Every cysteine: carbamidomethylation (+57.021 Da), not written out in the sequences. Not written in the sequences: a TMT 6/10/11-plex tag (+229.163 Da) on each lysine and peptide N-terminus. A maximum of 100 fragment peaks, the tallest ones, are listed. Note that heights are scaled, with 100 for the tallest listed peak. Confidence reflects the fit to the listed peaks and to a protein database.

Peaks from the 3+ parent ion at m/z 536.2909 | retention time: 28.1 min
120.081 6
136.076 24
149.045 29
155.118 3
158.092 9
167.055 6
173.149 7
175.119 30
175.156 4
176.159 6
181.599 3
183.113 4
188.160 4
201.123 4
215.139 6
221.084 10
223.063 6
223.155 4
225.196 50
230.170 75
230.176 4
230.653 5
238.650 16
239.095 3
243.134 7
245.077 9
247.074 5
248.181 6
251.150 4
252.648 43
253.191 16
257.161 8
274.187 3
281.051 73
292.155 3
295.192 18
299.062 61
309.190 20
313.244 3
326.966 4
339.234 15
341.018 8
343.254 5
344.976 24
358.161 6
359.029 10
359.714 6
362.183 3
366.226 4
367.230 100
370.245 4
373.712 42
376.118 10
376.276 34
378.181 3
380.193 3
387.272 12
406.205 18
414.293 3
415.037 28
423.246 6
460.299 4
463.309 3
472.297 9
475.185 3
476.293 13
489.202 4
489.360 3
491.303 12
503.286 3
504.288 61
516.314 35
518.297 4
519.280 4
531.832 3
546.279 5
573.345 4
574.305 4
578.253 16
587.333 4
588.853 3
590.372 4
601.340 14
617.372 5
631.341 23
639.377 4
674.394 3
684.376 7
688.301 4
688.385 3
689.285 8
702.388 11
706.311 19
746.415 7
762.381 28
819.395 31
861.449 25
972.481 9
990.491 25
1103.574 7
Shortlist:
1. HHLEVMDELVR - high, 99%
Modified residues: only the fixed ones
Calculated mass: 1605.8500 Da
Explained intensity: 46%
Cleavages seen: 10 of 10
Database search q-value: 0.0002
Species: Rattus norvegicus
Residues the ladder does not order: none
Marked peaks:
367.230  b1
230.170  intact tag
504.288  b2
252.648  b2^2+
373.712  b4^2+
516.314  y4
175.119  y1
762.381  y6
990.491  y8
861.449  y7
631.341  y5
309.190  b3^2+
339.234  a1
476.293  a2
387.272  y3
376.118  MDE internal
972.481  y8-H2O
158.092  y1-NH3
257.161  y2-NH3
746.415  b4
1103.574  y9
358.161  DEL internal
423.246  b5^2+
546.279  b7^2+
617.372  b3
489.202  MDEL internal
370.245  y3-NH3
274.187  y2
475.185  EVMD internal
380.193  HLE internal
362.183  HLE-H2O internal

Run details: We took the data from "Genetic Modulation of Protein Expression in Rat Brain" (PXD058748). Source organism: Rattus norvegicus. Recorded for this sample: material: whole brain. Peptides were produced with trypsin as the protease. MS2 spectra: HCD, acquired on Orbitrap Fusion.